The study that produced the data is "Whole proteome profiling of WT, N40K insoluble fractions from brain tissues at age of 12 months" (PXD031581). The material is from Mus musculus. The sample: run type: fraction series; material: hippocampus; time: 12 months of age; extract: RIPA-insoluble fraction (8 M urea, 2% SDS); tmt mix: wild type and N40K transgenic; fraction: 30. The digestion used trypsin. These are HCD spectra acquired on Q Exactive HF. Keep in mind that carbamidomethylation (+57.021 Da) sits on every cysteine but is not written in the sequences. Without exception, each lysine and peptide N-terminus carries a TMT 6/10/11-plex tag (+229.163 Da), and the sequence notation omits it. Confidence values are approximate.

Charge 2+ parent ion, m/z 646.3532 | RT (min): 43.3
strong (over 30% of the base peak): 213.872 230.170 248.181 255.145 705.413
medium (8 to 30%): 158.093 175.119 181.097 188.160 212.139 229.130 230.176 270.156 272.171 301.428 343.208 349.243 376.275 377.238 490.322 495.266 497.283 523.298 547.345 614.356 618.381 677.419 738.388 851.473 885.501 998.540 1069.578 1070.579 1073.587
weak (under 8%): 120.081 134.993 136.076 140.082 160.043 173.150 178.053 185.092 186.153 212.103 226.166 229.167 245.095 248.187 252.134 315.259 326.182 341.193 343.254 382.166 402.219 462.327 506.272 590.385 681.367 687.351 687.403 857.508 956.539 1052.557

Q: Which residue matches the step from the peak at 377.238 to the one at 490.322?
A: The interval measures 113.084 and matches leucine or isoleucine (L/I), residue mass 113.084.

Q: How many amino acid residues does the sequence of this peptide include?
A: Its length is 10 residues.

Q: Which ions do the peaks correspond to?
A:
175.119: y1
272.171: y2
343.208: y3
377.238: b1
490.322: b2
547.345: b3
618.381: b4
705.413: b5
158.093: y1-NH3
255.145: y2-NH3
326.182: y3-NH3
523.298: y5-CH4SO
681.367: y7-CH4SO
738.388: y8-CH4SO
851.473: y9-CH4SO
687.403: b5-H2O
885.501: b7-CH4SO
956.539: b8-CH4SO
349.243: a1
462.327: a2
590.385: a4
677.419: a5
614.356: precursor-CH4SO++
120.081: imm F
230.170: intact tag

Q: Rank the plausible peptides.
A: FLGASPM(+15.99)APR (very high, 99%)

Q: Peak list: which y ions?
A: y1, y2 and y3.

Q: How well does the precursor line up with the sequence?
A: The theoretical m/z is 646.3551, which gives an error of -3.0 ppm.

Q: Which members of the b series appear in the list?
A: b1, b2, b3, b4 and b5.